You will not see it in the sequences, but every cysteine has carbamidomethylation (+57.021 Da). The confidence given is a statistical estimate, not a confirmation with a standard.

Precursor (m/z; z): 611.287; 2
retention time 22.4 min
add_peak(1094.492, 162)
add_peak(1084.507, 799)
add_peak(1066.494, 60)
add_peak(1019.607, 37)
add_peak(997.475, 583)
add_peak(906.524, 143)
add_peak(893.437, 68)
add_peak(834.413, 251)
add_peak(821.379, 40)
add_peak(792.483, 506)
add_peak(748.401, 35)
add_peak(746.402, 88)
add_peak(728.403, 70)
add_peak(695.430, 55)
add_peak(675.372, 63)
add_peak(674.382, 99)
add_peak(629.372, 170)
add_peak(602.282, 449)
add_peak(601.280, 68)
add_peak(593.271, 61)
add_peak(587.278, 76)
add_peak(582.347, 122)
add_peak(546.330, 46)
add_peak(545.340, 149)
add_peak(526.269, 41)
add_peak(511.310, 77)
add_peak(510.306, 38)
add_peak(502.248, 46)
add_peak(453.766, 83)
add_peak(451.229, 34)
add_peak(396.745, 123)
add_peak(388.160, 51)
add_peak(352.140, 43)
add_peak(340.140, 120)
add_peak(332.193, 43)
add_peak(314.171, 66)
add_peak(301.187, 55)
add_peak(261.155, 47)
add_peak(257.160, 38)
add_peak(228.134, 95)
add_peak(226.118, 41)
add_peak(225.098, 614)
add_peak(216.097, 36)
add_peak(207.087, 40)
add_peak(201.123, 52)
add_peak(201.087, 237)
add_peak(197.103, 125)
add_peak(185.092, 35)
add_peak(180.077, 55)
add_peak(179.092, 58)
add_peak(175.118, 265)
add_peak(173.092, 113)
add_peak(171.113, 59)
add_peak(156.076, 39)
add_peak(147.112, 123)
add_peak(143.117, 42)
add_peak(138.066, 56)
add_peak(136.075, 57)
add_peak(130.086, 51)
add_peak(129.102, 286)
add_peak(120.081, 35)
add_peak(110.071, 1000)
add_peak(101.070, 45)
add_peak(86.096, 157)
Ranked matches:
* HSYCEATVVR [near certain]
Elemental formula: C51H80N16O17S; Share of listed intensity explained: 56%; Cleavages seen: 6 of 9; Observed mass: 1220.559 Da
Fragment annotation: 175.118: y1, 545.340: y5, 674.382: y6, 834.413: y7, 997.475: y8, 1084.507: y9, 225.098: b2, 388.160: b3, 257.160: y2-NH3, 1066.494: y9-H2O, 207.087: b2-H2O, 197.103: a2, 602.282: prec-H2O++, 173.092: AT internal, 201.087: EA internal, 201.123: TV internal, 110.071: imm(H), 136.075: imm(Y)

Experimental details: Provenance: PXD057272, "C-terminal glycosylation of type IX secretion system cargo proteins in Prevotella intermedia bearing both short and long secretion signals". Source species: Prevotella intermedia ATCC 25611 = DSM 20706. Experimental condition: strain: ATCC 25611; medium: brain-heart infusion and tryptic soy broth with hemin, vitamin K and cysteine; time: 24 h growth. The digesting enzyme was trypsin. Spectrometer: Orbitrap Fusion Lumos.